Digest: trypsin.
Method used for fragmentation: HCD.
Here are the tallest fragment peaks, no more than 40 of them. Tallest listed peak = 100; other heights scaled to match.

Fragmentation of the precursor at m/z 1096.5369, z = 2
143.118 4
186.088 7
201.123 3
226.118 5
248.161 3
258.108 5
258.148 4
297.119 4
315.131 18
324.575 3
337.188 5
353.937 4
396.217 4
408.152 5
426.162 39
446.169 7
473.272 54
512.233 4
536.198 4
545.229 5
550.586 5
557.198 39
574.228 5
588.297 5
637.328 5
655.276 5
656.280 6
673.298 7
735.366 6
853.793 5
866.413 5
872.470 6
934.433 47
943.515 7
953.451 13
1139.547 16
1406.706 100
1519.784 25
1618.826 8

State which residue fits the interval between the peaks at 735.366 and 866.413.
The gap equals 131.047 and corresponds to methionine (M), which has a residue mass of 131.040.

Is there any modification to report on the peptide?
No modification to report.

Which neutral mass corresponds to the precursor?
2191.059 Da, calculated as (m/z − 1.00728) × 2.

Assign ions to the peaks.
186.088 GQ internal
201.123 LS internal
226.118 PQ internal
248.161 y2
258.108 b2
297.119 b3-18
315.131 b3
426.162 b4-17
446.169 EGQM internal
473.272 y4
557.198 b5-17
574.228 b5
588.297 y5
656.280 b6-17
673.298 b6
735.366 y6
866.413 y7
953.451 y8
1139.547 y10
1406.706 y13
1519.784 y14

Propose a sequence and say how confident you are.
QEGQMVLPGLSVSMFDPQTK (high)

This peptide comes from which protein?
Protein BatD (B9G79_05395, A0A1Z3N6L3, Bdellovibrio bacteriovorus), residues 432 to 451.

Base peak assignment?
That peak, m/z 1406.706, is y13: the last 13 residues (PGLSVSMFDPQTK), charge 1+.